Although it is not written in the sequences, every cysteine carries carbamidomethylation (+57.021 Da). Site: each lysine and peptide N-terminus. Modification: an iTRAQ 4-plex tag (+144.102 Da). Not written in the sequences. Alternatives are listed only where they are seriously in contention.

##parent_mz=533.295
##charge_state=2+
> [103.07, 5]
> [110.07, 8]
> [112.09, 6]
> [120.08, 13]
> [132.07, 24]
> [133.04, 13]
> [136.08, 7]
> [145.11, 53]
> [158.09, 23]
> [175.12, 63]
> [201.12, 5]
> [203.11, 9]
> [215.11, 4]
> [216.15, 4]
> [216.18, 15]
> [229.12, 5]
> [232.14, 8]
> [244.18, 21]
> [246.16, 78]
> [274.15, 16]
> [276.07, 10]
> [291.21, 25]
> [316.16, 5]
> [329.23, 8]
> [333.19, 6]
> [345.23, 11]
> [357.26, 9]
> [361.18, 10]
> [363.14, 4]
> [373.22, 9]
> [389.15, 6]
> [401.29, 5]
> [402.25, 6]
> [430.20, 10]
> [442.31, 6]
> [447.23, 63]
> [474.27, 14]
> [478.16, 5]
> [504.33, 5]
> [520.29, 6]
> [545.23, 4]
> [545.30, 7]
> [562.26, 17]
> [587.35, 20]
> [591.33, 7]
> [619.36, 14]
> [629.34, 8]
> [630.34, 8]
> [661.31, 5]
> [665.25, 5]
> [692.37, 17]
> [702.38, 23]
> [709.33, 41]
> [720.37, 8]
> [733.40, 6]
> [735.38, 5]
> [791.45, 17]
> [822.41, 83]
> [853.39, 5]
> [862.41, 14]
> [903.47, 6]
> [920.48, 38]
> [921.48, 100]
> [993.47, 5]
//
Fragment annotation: {"175.12": "y1+", "232.14": "y2+", "333.19": "y3+", "447.23": "y4+", "562.26": "y5+", "709.33": "y6+", "822.41": "y7+", "244.18": "b1+", "357.26": "b2+", "504.33": "b3+", "619.36": "b4+", "733.40": "b5+", "158.09": "y1-NH3+", "215.11": "y2-NH3+", "316.16": "y3-NH3+", "430.20": "y4-NH3+", "545.23": "y5-NH3+", "216.18": "a1+", "112.09": "immonium R-NH3", "120.08": "immonium F", "145.11": "tag ion"}
Putative peptide: VLFDNTGR (confidence 99%)
PTMs: only the fixed ones
Intensity explained: 44%
Bonds covered: 7 of 7
Protein: AP-1 complex subunit mu-1 (Ap1m1, P35585)
Position in protein: 218-225
Precursor neutral mass: 1064.575 Da
Stretches of unproven order: none

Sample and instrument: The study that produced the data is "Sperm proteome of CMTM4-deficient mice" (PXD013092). The sample is from Mus musculus. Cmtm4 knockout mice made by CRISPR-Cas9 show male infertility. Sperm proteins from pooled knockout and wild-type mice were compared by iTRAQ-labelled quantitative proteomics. Proteins were proteolysed with trypsin. MS instrument: Q Exactive.